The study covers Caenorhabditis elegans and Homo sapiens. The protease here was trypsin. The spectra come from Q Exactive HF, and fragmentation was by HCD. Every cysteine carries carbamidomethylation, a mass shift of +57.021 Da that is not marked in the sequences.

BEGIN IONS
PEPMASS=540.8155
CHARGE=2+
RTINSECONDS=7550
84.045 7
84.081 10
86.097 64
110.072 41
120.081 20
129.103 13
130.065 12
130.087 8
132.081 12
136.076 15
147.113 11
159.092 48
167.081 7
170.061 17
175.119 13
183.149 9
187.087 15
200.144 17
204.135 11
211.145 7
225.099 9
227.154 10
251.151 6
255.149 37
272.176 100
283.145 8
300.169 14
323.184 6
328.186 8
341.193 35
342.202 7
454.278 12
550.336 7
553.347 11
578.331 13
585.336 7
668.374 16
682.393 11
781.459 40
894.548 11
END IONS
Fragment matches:
147.113,y1 +K
204.135,y2 +G
341.193,y3 +H
454.278,y4 +L
553.347,y5 +V
668.374,y6 +D
781.459,y7 +L
894.548,y8 +I
300.169,b2 +WI
129.103,y1-H2O
130.087,y1-NH3
323.184,y3-H2O
272.176,a2
251.151,internal-LH
328.186,internal-LDV
342.202,internal-ILD
84.081,Imm-K-NH3
86.097,Imm-L/I
110.072,Imm-H
159.092,Imm-W
Proposed sequence: WILDVLHGK
Estimated confidence: high
Chemical formula: C52H81N13O12; Theoretical neutral mass: 1079.6128 Da; Neutral mass: 1079.616 Da; Order not shown by the fragments: none